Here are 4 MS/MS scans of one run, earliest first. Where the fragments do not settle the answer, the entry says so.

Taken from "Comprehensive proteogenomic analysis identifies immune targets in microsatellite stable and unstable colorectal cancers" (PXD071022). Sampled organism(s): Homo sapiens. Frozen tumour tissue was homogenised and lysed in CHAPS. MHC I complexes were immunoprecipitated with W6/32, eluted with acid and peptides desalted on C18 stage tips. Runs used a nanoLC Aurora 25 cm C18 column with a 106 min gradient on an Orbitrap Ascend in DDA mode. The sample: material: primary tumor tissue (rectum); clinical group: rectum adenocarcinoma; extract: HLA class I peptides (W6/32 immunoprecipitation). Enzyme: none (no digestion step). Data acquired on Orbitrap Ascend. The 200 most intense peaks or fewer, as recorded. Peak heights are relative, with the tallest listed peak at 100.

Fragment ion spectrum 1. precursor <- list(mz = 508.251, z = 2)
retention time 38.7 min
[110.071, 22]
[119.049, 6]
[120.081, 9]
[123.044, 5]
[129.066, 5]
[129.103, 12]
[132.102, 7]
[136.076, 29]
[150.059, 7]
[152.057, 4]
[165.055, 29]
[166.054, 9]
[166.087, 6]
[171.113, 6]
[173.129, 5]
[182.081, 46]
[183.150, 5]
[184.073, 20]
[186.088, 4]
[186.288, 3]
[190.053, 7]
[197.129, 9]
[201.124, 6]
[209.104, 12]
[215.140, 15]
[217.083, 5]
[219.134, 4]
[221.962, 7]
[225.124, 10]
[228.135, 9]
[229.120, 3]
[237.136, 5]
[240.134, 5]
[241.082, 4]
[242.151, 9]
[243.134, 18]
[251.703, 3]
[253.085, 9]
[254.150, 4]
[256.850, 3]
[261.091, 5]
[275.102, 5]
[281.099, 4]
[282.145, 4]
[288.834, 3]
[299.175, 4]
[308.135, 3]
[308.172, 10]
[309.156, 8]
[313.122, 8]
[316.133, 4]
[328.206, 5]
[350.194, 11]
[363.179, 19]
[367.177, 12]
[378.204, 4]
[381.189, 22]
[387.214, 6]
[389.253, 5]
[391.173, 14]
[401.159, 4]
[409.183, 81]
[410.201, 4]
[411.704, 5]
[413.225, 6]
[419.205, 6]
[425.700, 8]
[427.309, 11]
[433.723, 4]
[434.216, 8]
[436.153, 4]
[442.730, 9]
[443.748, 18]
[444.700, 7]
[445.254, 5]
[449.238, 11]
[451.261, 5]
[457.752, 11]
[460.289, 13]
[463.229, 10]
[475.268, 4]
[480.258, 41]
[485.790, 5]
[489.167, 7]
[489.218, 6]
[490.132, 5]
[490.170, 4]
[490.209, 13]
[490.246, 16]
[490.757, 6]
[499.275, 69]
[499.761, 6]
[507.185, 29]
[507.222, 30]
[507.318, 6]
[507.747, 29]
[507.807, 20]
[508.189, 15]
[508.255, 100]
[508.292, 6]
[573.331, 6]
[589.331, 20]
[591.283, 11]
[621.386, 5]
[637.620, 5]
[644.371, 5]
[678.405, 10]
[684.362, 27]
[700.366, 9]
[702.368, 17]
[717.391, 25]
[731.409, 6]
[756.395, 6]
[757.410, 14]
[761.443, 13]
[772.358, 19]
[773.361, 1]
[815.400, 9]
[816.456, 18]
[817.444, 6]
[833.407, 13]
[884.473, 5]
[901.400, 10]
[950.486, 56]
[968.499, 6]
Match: unknown

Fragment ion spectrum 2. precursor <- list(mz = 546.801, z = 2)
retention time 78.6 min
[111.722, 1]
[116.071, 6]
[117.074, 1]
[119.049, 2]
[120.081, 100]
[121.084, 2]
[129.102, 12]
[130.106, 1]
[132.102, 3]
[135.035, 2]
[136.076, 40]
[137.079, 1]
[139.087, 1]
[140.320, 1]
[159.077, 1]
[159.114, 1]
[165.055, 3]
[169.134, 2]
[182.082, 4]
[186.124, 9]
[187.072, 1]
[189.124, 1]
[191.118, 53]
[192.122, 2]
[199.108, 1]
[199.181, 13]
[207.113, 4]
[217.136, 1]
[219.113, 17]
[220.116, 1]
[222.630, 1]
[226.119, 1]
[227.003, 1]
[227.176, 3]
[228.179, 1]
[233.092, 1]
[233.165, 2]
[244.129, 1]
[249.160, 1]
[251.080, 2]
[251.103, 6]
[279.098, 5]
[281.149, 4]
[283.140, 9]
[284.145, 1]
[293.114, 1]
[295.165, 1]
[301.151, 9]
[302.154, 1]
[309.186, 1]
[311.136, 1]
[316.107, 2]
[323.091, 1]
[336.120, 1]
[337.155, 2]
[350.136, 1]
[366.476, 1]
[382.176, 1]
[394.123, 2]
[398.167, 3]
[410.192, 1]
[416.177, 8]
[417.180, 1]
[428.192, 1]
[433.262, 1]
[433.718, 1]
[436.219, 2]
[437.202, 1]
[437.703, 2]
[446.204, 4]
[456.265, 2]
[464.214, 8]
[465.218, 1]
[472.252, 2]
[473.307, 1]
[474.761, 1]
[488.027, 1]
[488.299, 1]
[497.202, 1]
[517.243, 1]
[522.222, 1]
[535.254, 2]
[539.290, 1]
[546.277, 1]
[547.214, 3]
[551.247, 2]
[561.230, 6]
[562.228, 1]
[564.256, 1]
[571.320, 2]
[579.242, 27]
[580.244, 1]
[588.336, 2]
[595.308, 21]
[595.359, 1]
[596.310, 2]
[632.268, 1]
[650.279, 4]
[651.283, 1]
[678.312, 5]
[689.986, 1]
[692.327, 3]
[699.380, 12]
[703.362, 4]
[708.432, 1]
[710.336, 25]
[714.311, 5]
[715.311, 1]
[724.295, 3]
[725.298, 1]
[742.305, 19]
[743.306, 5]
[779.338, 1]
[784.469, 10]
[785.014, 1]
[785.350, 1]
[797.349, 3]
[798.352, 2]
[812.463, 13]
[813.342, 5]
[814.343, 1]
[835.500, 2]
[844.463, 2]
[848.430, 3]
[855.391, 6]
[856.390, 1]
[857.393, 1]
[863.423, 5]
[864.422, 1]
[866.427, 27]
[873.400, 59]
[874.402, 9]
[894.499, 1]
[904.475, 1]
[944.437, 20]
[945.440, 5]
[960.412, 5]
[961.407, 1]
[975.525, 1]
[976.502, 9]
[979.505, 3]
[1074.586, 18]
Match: LLYDDKGVGL - high, 90%
Modified residues: none; Elemental formula: C50H81N11O16; Theoretical neutral mass: 1091.5863 Da; Source protein: RNA-binding protein 12B (RBM12B, Q8IXT5); Stretches of unproven order: K6-V8
Peak annotations: y_1 (132.102); y_2 (189.124); y_5 (473.307); y_6 (588.336); y_7 (703.362); y_8 (866.427); y_8++ (433.718); y_9 (979.505); b_2 (227.176); b_8 (904.475); b_9-H2O++ (472.252); a_2 (199.181); immonium Y (136.076); immonium Y isotope (137.079); b_2 isotope (228.179)
Likely also present: FAYDGKDYL/2 at m/z 546.26, with b_2 (219.113); y_2 (295.165); b_3 (382.176); y_3 (410.192); b_4 (497.202); y_5 (595.308); y_6 (710.336); b_7 (797.349); y_7 (873.400); y_8 (944.437); b_8 (960.412)

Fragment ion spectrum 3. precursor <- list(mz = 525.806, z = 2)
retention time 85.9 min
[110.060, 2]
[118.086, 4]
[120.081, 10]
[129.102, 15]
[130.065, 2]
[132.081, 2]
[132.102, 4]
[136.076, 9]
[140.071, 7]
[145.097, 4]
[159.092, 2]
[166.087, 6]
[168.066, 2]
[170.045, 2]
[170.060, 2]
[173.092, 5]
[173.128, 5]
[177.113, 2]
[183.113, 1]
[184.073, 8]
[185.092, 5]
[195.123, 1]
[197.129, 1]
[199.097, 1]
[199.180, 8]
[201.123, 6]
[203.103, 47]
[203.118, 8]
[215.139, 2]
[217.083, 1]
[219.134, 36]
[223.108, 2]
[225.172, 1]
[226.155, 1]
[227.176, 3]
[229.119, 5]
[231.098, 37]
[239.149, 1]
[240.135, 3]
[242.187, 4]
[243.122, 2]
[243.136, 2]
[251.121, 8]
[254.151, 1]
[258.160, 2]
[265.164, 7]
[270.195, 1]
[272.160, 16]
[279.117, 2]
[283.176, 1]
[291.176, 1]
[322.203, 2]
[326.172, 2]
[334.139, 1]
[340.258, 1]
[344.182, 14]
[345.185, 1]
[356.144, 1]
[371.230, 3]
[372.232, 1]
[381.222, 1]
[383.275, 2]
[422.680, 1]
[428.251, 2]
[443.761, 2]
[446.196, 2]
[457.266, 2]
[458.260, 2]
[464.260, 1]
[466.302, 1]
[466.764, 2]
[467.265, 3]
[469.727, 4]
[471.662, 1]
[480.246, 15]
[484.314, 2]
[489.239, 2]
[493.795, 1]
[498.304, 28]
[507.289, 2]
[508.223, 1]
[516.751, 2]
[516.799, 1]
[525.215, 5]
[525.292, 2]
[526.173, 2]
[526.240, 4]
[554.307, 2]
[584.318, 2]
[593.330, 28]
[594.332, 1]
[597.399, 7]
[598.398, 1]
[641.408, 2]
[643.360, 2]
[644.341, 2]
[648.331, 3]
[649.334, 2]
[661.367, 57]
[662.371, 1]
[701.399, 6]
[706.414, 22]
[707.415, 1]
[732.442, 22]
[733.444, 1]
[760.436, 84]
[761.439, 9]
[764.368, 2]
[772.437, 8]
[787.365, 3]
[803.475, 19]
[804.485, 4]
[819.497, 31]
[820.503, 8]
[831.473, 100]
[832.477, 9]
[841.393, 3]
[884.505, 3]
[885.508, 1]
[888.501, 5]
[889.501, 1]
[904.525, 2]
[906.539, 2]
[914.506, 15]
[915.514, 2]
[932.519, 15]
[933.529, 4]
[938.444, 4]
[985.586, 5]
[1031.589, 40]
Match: not identified
Seems to contain ions of: RLLDYVATV/2 at m/z 525.30, with y_1 (118.086); y_2 (219.134); b_2 (270.195); b_3 (383.275); b_4 (498.304); b_5 (661.367); b_6 (760.436); b_7 (831.473); b_8 (932.519)

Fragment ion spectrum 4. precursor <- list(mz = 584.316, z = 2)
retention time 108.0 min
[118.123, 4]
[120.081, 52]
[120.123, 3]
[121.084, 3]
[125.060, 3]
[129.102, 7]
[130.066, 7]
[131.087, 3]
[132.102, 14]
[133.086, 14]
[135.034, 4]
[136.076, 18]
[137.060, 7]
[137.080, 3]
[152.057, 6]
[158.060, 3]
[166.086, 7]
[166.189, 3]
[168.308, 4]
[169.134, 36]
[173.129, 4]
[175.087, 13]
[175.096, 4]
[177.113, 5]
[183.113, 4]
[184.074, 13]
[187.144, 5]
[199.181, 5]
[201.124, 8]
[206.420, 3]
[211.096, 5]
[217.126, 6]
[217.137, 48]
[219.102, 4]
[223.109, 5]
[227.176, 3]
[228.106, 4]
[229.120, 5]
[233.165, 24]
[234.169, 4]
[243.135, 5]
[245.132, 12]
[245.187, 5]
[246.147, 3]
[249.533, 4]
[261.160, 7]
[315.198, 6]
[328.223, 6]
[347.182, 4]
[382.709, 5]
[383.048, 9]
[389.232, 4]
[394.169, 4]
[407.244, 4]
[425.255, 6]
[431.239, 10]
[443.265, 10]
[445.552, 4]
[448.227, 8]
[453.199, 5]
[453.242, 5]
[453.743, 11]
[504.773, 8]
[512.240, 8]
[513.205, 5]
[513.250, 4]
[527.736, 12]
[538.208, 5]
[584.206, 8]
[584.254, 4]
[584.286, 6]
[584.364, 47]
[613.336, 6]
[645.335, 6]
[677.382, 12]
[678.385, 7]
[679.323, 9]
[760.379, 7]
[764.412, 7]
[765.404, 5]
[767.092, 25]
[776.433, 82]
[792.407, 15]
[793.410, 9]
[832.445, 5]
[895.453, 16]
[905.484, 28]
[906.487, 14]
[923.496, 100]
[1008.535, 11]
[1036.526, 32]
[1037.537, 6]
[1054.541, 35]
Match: IMFPRDYIL - high, 95%
Modified residues: none; Elemental formula: C56H86N12O13S; Theoretical neutral mass: 1166.6158 Da; Source protein: SPRY domain-containing protein 3 (SPRYD3, Q8NCJ5); Stretches of unproven order: P4-D6
Peak annotations: y_1 (132.102); y_2 (245.187); y_6 (776.433); y_7 (923.496); y_8 (1054.541); b_2 (245.132); b_6 (760.379); b_8 (1036.526); y_2-H2O (227.176); y_7-H2O (905.484); y_7-H2O++ (453.242); y_7-NH3++ (453.743); a_2 (217.137); a_8 (1008.535); internal-PRDYI (645.335); immonium F (120.081); immonium Y (136.076); immonium F isotope (121.084); immonium Y isotope (137.080); y_7-H2O isotope (906.487); b_8 isotope (1037.537)